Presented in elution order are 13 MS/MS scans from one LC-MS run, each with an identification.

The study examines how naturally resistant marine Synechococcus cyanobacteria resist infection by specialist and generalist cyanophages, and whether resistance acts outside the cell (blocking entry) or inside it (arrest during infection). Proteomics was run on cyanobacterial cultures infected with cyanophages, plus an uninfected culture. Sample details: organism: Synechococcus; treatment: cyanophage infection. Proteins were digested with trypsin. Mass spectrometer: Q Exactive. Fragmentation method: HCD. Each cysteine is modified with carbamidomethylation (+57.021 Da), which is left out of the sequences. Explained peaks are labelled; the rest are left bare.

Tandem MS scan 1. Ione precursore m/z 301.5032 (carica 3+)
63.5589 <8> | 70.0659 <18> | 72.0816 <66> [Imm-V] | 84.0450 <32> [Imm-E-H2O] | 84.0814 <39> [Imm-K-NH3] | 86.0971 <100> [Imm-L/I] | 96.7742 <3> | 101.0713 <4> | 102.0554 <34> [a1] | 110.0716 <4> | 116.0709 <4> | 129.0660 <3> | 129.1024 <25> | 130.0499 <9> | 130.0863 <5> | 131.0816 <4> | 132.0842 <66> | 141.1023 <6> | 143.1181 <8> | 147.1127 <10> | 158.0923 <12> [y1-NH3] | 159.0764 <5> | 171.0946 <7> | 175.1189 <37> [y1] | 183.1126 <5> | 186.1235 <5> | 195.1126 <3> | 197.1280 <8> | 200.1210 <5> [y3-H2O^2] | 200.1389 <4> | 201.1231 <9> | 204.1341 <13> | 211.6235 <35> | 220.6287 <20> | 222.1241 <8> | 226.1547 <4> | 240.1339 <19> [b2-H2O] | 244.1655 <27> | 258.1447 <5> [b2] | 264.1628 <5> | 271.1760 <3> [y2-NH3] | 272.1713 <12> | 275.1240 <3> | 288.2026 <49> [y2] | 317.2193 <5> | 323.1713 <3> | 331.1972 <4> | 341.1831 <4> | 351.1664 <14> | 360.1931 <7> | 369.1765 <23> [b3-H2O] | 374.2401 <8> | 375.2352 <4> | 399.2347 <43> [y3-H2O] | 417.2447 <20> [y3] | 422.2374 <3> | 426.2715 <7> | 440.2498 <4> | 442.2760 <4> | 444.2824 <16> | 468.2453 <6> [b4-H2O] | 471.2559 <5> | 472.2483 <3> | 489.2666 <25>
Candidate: EKEVELR 95%
Backbone bonds with an ion: 4 of 6

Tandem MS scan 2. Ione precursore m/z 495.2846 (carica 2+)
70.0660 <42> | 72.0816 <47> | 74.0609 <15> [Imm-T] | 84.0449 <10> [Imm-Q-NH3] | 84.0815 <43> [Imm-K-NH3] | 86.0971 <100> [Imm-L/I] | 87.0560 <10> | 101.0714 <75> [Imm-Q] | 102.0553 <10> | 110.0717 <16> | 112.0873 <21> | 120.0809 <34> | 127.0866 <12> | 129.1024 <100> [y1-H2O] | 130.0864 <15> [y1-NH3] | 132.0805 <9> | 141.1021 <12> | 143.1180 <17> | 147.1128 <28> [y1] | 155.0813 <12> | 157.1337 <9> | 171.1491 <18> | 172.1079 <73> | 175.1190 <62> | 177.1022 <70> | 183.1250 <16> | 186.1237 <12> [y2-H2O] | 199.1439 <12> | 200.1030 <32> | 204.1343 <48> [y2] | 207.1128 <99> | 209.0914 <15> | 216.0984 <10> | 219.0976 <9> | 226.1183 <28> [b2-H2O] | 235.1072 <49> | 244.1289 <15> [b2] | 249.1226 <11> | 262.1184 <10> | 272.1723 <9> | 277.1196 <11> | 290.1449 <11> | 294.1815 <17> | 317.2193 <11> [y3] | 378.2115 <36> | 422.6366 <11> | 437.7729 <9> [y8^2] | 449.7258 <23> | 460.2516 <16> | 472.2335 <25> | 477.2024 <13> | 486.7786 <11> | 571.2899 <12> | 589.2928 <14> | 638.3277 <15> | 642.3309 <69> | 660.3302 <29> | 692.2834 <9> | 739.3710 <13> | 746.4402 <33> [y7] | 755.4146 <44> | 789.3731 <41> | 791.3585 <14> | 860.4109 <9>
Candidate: DKSQTLIGK 99%
Backbone bonds with an ion: 5 of 8

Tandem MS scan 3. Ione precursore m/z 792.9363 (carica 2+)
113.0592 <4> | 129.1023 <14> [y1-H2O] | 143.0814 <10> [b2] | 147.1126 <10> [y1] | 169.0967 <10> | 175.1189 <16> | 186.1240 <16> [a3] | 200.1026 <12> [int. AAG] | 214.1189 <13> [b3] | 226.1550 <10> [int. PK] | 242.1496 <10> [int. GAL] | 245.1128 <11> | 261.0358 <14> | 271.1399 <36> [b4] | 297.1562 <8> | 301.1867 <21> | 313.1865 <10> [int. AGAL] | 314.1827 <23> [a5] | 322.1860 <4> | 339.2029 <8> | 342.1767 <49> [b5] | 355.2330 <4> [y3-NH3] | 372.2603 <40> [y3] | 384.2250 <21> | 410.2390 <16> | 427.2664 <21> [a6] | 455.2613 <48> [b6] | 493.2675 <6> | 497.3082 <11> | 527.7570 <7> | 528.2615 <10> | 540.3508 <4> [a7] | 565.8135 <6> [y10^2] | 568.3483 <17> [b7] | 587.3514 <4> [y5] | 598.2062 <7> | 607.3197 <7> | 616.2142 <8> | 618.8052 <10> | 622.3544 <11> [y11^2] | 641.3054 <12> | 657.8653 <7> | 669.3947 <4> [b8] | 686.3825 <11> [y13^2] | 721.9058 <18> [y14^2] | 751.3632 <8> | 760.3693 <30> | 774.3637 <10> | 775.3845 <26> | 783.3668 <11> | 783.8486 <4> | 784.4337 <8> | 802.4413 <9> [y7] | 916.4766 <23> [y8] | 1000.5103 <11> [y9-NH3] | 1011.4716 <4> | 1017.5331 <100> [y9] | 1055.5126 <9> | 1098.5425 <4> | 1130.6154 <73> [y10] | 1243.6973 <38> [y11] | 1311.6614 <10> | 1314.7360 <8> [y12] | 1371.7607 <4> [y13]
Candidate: AAAGALITNTNSQPKK 99%
Backbone bonds with an ion: 11 of 15

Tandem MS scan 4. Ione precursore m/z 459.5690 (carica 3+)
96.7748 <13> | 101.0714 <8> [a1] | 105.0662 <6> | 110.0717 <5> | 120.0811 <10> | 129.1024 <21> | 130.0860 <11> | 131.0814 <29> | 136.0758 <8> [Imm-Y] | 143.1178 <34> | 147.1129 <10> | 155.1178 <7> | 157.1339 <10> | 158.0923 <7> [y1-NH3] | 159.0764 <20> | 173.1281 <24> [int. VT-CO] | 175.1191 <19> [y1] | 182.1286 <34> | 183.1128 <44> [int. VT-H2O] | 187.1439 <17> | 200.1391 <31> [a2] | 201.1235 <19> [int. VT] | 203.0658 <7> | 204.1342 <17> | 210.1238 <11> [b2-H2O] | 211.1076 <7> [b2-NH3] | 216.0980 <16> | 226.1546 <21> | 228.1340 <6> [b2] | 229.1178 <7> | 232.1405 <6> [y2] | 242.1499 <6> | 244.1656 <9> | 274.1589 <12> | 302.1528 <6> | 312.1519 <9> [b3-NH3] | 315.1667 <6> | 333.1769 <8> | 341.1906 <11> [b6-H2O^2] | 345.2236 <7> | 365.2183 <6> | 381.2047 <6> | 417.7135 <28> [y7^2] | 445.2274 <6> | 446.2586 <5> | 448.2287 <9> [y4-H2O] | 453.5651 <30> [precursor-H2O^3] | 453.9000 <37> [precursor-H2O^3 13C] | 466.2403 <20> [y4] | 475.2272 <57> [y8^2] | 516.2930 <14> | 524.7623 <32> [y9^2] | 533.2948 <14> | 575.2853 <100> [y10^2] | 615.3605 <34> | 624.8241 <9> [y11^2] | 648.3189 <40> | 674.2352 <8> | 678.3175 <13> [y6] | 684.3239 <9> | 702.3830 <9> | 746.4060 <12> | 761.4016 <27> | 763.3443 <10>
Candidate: QVTVDRPDYAGR 99%
Backbone bonds with an ion: 9 of 11

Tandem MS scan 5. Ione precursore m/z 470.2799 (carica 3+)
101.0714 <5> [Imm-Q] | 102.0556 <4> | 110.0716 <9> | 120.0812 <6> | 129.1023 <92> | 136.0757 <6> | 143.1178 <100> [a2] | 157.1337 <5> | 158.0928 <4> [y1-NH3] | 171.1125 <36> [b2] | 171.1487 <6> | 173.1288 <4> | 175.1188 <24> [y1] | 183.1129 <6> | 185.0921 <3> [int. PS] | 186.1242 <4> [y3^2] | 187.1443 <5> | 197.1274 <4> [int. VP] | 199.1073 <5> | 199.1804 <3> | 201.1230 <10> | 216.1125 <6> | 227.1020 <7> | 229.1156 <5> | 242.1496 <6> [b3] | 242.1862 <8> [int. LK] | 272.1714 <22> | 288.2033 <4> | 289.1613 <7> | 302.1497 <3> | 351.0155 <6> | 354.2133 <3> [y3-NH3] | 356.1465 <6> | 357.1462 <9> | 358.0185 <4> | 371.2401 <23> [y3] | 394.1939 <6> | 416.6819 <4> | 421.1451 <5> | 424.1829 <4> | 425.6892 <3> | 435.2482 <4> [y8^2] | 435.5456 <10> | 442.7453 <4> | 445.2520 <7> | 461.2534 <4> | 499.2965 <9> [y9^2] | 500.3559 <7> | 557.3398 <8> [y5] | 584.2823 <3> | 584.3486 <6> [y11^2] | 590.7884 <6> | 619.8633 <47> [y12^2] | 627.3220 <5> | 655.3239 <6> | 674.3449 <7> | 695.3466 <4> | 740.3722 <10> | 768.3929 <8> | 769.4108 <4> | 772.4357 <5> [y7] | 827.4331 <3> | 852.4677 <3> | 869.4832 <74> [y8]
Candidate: AVAGLKPSQSVPVR 99%
Backbone bonds with an ion: 8 of 13

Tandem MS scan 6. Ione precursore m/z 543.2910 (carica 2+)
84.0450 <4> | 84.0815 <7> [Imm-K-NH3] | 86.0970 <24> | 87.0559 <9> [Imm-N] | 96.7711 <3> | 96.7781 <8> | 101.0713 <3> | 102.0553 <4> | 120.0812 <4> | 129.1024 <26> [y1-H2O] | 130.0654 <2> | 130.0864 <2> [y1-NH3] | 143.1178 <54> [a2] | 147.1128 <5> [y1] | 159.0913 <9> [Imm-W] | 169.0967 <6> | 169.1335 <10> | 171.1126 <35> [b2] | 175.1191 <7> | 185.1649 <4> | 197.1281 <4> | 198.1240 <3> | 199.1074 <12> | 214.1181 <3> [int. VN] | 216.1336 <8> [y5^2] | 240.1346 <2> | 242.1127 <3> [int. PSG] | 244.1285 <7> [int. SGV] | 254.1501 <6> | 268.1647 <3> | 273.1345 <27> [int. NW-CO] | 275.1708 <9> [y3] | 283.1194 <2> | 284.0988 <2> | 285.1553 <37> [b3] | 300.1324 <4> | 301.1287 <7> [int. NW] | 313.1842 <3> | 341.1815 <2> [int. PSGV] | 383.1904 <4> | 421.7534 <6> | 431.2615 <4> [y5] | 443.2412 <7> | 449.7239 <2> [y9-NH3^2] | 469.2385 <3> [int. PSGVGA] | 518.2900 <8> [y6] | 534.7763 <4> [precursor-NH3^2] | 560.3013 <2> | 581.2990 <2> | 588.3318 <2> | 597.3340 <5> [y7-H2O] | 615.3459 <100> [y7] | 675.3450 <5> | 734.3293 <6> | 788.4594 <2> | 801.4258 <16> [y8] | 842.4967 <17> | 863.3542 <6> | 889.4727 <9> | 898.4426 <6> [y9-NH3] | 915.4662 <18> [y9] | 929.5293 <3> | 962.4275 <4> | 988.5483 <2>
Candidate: AVNWPSGVGAK 99%
Backbone bonds with an ion: 7 of 10

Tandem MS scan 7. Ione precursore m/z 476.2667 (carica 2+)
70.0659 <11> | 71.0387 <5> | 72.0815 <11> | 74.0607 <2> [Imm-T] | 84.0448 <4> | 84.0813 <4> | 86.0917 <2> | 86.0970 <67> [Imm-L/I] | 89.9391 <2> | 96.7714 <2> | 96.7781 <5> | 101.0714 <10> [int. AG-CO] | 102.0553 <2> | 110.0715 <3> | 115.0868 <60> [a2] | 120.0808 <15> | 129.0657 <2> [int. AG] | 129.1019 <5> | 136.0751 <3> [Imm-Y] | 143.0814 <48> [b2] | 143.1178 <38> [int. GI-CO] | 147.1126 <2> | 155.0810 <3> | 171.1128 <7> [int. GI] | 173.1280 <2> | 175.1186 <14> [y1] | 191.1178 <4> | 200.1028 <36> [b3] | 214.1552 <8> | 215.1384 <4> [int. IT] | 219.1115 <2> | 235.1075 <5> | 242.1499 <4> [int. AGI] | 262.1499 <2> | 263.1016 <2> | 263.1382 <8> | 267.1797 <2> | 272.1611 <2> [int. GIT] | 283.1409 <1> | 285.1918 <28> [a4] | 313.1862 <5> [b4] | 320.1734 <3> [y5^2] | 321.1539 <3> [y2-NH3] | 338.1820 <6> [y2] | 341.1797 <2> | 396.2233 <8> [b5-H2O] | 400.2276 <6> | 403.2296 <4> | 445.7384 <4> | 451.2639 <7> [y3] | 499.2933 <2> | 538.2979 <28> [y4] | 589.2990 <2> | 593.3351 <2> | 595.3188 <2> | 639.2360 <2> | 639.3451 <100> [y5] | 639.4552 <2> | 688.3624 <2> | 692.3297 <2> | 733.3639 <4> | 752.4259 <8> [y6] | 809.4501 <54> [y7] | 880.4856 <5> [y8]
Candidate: AAGITSLYR 99%
Backbone bonds with an ion: 8 of 8

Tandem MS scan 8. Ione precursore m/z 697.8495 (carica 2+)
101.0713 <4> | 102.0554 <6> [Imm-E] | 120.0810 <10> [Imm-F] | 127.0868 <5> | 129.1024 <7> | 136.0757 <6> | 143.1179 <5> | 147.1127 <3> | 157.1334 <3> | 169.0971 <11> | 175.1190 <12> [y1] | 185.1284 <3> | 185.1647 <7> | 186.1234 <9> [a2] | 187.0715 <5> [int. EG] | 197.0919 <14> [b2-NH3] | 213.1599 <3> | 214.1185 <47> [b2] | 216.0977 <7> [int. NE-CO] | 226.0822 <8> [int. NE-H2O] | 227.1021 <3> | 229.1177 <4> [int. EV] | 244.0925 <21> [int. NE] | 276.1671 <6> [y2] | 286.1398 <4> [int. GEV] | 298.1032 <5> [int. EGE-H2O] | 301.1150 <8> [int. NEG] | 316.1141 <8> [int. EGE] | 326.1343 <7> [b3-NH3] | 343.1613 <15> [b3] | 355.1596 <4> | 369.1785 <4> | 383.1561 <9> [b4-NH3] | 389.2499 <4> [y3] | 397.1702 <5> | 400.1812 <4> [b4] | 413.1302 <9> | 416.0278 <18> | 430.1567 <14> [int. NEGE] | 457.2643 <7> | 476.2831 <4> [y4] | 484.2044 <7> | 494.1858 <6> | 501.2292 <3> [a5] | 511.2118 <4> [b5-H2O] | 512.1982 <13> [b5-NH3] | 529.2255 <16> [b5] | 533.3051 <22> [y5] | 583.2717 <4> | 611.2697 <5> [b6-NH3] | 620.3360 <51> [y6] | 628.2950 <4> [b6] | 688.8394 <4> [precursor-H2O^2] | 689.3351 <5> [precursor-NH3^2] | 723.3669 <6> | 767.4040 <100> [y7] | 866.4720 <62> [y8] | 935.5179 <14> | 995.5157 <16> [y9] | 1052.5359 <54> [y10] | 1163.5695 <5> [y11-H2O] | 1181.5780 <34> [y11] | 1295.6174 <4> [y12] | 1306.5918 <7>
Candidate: VNEGEVFSGSITR 99%
Backbone bonds with an ion: 12 of 12

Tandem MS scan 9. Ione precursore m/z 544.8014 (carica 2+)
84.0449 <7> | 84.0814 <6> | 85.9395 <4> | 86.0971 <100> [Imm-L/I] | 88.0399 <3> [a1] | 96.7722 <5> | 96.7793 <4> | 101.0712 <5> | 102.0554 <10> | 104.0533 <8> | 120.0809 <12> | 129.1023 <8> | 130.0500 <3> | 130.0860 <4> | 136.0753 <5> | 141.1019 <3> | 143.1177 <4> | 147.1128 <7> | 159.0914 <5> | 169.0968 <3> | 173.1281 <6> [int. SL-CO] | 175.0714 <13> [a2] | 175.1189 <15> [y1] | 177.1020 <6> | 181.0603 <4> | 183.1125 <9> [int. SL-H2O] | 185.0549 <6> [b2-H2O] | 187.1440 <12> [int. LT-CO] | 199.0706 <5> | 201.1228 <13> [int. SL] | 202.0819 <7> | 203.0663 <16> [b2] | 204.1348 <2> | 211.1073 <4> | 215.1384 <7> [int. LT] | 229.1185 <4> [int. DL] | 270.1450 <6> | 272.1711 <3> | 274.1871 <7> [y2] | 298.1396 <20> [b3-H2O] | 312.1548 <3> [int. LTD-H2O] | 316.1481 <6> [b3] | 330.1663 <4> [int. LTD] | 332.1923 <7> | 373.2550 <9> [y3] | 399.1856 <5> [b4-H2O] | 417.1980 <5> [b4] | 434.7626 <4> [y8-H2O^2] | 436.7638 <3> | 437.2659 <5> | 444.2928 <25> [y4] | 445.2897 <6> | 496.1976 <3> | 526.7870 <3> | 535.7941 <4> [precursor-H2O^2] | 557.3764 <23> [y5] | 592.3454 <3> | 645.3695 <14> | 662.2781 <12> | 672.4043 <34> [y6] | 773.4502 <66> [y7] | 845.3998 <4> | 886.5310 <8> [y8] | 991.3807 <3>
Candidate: DSLTDLAVVR 99%
Backbone bonds with an ion: 8 of 9

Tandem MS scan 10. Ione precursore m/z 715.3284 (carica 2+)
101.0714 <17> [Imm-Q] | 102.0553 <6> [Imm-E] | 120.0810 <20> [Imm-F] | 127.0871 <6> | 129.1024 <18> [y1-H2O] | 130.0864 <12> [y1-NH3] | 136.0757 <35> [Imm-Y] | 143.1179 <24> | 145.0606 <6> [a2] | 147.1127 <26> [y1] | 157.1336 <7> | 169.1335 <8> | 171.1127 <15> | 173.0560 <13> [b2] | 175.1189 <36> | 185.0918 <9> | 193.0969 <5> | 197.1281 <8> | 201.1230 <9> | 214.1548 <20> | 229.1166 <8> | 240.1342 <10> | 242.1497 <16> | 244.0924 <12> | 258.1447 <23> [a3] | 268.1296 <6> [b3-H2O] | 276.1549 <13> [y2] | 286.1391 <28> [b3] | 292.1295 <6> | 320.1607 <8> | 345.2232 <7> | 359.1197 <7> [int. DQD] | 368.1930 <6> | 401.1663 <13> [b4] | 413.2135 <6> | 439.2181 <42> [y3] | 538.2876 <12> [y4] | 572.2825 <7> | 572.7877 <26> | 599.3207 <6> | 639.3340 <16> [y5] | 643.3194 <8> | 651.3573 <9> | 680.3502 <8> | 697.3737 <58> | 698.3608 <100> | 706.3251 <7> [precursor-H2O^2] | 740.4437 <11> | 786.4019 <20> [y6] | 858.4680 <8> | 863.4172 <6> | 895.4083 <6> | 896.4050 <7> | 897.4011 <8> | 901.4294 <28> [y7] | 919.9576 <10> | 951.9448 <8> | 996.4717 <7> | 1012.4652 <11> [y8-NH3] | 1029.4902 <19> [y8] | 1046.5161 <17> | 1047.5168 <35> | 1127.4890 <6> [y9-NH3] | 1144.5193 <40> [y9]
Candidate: DGLDQDFTVYEK 99%
Backbone bonds with an ion: 10 of 11

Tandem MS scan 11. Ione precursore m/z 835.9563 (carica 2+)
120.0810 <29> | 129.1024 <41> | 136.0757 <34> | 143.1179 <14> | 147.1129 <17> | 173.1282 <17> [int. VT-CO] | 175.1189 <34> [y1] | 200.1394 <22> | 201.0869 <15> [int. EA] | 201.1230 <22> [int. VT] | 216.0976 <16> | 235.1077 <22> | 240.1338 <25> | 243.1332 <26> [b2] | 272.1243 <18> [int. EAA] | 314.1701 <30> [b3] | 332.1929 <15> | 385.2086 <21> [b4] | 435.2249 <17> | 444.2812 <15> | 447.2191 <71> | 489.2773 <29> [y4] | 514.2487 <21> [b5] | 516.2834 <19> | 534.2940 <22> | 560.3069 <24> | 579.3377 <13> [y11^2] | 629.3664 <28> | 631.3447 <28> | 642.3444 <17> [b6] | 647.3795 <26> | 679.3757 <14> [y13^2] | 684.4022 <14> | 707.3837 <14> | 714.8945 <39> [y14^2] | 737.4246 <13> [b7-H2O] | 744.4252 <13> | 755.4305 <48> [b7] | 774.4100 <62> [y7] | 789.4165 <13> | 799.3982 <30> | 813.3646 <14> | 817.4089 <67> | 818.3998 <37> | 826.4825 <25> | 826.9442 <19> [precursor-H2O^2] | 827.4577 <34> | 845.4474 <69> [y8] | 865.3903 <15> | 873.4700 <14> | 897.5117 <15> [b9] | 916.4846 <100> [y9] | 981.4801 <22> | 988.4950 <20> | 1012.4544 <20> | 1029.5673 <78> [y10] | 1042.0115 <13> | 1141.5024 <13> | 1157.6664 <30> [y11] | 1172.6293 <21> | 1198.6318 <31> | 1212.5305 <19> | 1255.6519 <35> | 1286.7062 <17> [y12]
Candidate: LEAAEKLAAGLDNVTR 99%
Backbone bonds with an ion: 10 of 15

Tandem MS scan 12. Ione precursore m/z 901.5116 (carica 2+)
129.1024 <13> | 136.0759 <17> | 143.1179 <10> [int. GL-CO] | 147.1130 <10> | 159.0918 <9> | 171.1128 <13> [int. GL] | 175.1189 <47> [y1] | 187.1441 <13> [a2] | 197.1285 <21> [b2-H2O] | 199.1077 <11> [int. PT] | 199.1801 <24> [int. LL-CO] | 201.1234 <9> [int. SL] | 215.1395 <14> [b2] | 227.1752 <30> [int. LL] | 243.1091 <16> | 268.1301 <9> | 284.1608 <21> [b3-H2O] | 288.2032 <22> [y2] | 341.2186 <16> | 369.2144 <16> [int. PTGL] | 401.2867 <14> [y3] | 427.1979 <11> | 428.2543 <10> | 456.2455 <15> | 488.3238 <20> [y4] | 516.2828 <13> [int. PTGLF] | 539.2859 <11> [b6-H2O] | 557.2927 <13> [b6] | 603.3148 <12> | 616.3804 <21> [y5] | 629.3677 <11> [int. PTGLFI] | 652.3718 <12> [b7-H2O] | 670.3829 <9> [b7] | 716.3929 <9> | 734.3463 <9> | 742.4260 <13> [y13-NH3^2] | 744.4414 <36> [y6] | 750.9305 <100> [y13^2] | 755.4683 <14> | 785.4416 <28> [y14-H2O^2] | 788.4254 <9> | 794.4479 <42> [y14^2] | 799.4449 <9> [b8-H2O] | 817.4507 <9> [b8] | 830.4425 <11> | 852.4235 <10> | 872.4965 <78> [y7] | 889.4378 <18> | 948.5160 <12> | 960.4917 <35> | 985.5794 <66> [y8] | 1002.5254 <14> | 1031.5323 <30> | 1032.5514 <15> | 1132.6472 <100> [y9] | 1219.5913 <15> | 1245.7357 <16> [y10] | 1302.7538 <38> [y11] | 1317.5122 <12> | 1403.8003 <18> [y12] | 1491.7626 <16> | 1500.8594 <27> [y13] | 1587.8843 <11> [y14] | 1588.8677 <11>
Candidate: ITSPTGLFIQQQSLLR 99%
Backbone bonds with an ion: 14 of 15

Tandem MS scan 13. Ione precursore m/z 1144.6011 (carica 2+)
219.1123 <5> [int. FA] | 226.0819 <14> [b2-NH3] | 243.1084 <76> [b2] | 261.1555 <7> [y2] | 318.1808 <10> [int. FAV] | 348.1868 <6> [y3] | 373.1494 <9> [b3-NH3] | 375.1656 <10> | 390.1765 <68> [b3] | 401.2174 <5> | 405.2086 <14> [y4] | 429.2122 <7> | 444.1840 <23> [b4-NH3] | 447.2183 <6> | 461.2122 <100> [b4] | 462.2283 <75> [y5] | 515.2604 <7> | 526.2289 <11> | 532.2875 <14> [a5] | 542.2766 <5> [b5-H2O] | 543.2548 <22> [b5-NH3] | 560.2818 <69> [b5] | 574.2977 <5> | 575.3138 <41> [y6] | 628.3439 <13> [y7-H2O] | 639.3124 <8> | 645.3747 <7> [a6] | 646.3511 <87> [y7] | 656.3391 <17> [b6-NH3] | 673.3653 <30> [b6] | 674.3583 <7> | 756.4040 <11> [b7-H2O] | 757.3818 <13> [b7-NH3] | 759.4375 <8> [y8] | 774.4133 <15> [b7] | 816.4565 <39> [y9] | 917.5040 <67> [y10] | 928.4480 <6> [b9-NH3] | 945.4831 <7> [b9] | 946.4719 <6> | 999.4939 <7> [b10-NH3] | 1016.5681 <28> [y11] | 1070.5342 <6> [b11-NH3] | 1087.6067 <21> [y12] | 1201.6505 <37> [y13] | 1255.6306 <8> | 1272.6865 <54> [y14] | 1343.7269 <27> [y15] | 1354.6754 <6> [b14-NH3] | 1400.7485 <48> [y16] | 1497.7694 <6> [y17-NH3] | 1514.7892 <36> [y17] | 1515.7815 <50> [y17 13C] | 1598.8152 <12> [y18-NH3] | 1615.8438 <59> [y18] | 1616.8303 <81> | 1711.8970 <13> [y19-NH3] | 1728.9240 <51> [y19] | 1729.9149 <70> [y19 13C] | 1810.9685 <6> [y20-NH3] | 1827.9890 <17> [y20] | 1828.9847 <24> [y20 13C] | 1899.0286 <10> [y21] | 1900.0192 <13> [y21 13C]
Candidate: NQFAVLTNGAANAVTGIALGGSNK 99%
Backbone bonds with an ion: 21 of 23